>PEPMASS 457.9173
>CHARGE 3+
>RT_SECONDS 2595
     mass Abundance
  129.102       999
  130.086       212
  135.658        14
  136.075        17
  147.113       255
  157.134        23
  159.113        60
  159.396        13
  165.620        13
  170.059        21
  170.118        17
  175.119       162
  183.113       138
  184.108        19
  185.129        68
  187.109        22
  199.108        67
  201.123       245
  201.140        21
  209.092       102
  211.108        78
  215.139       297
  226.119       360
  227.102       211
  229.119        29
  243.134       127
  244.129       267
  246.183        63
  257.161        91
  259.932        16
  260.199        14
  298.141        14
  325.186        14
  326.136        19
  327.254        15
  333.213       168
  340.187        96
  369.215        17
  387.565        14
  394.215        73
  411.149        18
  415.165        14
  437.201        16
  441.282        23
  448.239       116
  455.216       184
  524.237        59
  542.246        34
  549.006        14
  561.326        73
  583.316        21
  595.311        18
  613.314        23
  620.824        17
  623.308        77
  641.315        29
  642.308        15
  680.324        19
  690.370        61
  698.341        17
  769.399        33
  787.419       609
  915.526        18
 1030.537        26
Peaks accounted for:
147.11: y1
246.18: y2
333.21: y3
448.24: y4
561.33: y5
690.37: y6
787.42: y7
394.22: y7++
915.53: y8
1030.54: y9
243.13: b2
613.31: b11++
129.10: y1-H2O
130.09: y1-NH3
769.40: y7-H2O
620.82: y11-H2O++
215.14: a2
340.19: int. PEI
455.22: int. PEID
542.25: int. PEIDS
641.32: int. PEIDSV
Leading candidate: IEVDKPEIDSVK [very strong, 99%]
Calculated monoisotopic mass: 1370.7293 Da
Precursor mass error: +0.6 ppm
Bonds covered: 10 of 11
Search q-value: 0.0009
Protein's organism: Treponema denticola
Precursor neutral mass: 1370.730 Da
Termini: one end was not made by the enzyme

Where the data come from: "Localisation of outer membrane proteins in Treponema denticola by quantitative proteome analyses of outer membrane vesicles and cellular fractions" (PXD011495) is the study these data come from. The specimen is from Treponema denticola ATCC 35405. Recorded for this sample: strain: ATCC 35405. Proteins were cut into peptides with trypsin. Instrument used: Q Exactive.